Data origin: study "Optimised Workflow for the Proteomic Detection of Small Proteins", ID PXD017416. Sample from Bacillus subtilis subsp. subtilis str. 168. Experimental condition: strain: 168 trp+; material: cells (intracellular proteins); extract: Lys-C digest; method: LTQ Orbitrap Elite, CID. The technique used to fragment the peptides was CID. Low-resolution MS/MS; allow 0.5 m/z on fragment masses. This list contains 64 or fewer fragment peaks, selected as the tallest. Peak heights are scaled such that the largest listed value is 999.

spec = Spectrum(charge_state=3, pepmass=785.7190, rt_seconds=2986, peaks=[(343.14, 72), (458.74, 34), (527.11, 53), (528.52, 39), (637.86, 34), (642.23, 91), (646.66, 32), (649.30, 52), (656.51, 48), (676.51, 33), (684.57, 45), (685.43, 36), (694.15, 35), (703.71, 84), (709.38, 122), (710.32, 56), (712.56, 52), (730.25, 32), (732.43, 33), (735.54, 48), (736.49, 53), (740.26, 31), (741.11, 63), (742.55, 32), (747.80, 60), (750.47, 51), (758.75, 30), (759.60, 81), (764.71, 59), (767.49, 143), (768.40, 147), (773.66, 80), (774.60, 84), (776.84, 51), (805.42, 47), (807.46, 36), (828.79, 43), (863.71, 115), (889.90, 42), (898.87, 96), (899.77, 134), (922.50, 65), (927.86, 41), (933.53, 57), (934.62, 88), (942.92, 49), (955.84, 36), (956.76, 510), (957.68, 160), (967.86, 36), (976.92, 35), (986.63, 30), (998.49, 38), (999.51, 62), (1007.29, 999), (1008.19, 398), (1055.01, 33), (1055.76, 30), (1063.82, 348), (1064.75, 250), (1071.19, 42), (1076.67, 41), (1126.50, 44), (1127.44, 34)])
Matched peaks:
mz,ion
642.23,y6
805.42,y7 +Y
933.53,y8 +Q
684.57,y12++
741.11,y13++ +L
863.71,y15++ +NM
898.87,y16++ +A
956.76,y17++ +D
1007.29,y18++ +T
1063.82,y19++ +L
709.38,y19+++
343.14,b3 +NDL
1076.67,b19++
Top hit: NDLTDANMLAHLLQYDSVHGK [very high, 99%]
Precursor mass error: +1.1 ppm
Share of listed intensity explained: 44%
Bonds covered: 11 of 20
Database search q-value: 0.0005